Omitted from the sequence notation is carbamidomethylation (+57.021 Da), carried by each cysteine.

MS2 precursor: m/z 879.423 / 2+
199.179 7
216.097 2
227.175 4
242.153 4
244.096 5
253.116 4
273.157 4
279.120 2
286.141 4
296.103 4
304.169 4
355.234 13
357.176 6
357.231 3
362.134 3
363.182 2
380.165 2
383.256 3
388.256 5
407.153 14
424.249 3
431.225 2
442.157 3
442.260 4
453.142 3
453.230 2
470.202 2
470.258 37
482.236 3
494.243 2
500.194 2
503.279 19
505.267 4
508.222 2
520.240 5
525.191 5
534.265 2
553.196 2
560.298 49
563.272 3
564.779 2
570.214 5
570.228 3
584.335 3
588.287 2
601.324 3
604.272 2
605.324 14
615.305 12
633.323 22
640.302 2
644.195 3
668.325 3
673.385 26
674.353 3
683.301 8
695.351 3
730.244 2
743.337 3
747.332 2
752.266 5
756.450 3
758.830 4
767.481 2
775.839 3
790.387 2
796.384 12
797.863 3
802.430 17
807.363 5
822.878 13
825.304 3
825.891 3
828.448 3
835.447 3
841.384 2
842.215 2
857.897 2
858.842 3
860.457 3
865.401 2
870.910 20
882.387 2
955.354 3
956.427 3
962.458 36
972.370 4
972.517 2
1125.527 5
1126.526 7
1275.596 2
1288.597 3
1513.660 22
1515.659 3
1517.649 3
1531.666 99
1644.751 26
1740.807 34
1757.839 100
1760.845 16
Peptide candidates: {"IIQDYYCELGDLQK": "near certain"}
Modifications: only the fixed ones
Intensity explained: 72%
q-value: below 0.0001
Protein match: TATA-binding protein-associated factor MOT1 (MOT1, P32333)
Protein's organism: Saccharomyces cerevisiae
Precursor neutral mass: 1756.831 Da
Order taken from the database: L12-K14
Peaks accounted for: 1757.839 [p], 1531.666 [y12], 560.298 [y5], 470.258 [b4], 962.458 [y8], 673.385 [y6], 1644.751 [y13], 633.323 [b5], 1513.660 [y12-H2O], 870.910 [p-NH3++], 503.279 [y4], 802.430 [y7], 605.324 [a5], 407.153 [int QDY], 822.878 [y13++], 355.234 [b3], 615.305 [b5-H2O], 796.384 [b6], 1126.526 [y9 M+1], 199.179 [a2], 357.176 [int IQD], 520.240 [int IQDY], 1125.527 [y9], 388.256 [y3], 570.214 [int QDYY], 227.175 [b2], 286.141 [int LGD], 956.427 [b7], 442.157 [int DYY], 1288.597 [y10], 453.142 [int YCE], 563.272 [y9++], 453.230 [b4-NH3]

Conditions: The biological source of the sample is Saccharomyces cerevisiae. Recorded for this sample: strain: BY4741; material: isolated vacuoles; genotype: vps35 deletion; time: stationary phase. Proteins were proteolysed with trypsin. The data come from timsTOF Pro.